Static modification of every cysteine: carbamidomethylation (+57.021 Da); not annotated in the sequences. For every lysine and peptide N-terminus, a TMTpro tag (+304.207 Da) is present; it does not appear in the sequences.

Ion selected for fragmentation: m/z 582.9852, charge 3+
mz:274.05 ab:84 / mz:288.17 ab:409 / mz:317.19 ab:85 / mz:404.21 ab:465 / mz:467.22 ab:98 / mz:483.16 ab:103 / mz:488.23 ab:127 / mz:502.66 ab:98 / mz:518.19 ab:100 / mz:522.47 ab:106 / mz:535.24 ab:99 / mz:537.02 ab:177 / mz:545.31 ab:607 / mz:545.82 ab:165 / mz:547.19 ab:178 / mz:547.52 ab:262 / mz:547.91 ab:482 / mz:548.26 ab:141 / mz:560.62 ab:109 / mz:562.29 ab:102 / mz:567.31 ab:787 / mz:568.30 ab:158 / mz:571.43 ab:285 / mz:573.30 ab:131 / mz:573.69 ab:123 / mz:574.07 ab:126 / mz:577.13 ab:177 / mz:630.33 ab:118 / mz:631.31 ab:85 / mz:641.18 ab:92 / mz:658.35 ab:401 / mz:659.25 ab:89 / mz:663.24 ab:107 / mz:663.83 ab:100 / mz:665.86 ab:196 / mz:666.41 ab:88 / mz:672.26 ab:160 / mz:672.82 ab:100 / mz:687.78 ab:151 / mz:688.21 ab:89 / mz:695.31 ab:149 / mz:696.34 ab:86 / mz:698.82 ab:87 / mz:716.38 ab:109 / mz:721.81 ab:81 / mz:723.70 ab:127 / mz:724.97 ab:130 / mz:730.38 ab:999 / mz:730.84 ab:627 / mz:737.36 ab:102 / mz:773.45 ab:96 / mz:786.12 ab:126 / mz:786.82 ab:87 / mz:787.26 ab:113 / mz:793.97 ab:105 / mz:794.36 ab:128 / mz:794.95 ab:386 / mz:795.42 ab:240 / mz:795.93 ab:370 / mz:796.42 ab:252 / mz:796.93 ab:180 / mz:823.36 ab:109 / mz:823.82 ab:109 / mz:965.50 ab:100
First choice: RANQAEDGIAELR
Chance of being right: 99%
Other candidates: none
Modified residues: only the fixed ones | Elemental formula: C66[13C]7H124N22[15N]2O25 | Error: -0.4 ppm | Matched intensity: 27% | Bonds covered: 6 of 12 | Protein: Cell division protein FtsZ (ftsZ, A0A291Q5K3) | Neutral mass: 1745.934 Da
Identified fragments: {"288.17": "y2", "488.23": "y4", "658.35": "y6", "773.45": "y7", "545.31": "b7++", "630.33": "b9++", "665.86": "b10++", "730.38": "b11++", "786.82": "b12++", "577.13": "p-H2O+++", "659.25": "y6 iso1"}

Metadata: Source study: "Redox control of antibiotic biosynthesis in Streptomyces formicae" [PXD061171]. In terms of species, the sample is from Streptomyces formicae. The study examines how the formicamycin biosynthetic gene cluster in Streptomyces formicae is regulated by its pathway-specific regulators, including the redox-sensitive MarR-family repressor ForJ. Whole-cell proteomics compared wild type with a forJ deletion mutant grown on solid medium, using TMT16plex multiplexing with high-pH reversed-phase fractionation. Experimental condition: material: whole-cell biomass; medium: SFM agar; time: 5 days growth. The peptides come from proteins digested with trypsin. MS2 spectra: CID, acquired on Orbitrap Eclipse. Fragment m/z values are accurate only to about 0.5.